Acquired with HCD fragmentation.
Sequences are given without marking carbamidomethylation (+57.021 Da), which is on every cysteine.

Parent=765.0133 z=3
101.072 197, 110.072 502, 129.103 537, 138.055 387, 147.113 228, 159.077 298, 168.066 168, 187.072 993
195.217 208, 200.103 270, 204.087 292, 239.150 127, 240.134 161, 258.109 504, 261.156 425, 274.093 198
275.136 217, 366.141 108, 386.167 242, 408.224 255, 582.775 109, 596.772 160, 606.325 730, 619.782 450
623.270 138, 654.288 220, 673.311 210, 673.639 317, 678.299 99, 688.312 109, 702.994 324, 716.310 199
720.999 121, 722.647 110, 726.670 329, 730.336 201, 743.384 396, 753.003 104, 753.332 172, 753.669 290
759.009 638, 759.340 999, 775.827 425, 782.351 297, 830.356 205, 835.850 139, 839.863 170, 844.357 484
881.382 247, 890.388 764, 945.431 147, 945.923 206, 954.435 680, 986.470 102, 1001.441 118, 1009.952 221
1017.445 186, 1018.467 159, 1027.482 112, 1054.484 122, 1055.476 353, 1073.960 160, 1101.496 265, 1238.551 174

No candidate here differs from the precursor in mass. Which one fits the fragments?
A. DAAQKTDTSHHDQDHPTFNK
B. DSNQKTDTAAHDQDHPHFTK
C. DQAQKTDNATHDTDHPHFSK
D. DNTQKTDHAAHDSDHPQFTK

Answer: A, DAAQKTDTSHHDQDHPTFNK. Per candidate, the matched b and y ions number 25 for A, 4 for B, 3 for C and 2 for D.

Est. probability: 99%
Ion assignments: 147.113: y_1, 261.156: y_2, 408.224: y_3, 606.325: y_5, 743.384: y_6, 986.470: y_8, 1101.496: y_9, 1238.551: y_10, 619.782: y_10++, 688.312: y_11++, 782.351: y_13++, 839.863: y_14++, 890.388: y_15++, 954.435: y_16++, 1018.467: y_17++, 702.994: y_18+++, 726.670: y_19+++, 187.072: b_2, 258.109: b_3, 386.167: b_4, 730.336: b_7, 1055.476: b_10, 596.772: b_11++, 654.288: b_12++, 775.827: b_14++, 844.357: b_15++, 1073.960: b_19++, 129.103: y_1-H2O, 881.382: y_15-H2O++, 945.431: y_16-H2O++, 945.923: y_16-NH3++, 1009.952: y_17-NH3++, 835.850: b_15-NH3++, 159.077: a_2, 1027.482: a_10, 759.009: prec-H2O+++, 759.340: prec-NH3+++, 200.103: int AQ, 101.072: imm Q, 110.072: imm H